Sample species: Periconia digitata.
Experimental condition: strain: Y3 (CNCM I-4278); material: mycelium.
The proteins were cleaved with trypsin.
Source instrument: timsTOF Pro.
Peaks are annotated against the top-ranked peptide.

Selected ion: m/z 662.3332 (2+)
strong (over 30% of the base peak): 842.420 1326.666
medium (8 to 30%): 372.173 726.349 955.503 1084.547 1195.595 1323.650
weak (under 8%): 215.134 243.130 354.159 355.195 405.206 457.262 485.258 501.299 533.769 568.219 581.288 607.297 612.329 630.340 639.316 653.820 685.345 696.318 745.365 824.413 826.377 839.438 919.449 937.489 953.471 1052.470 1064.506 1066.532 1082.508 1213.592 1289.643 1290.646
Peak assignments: [(405.206, "y3"), (639.316, "y5"), (726.349, "y6"), (839.438, "y7"), (953.471, "y8"), (1082.508, "y9"), (1195.595, "y10"), (685.345, "b7"), (919.449, "b9"), (1064.506, "y9-H2O"), (581.288, "b6-NH3"), (653.820, "precursor-NH3^2"), (1323.650, "precursor")]
Likeliest peptide: GALENISPHTER - 99%
Chemical formula: C55H90N18O20
Calculated mass: 1322.6579 Da
Share of listed intensity explained: 23%
Bonds covered: 7 of 11
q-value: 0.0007
Protein match: Uncharacterized protein (PDIGIT_LOCUS10659, A0A9W4UJW8)
Observed mass: 1322.652 Da
Order not fixed by the main ion series: G1-A2, P8-H9, T10-R12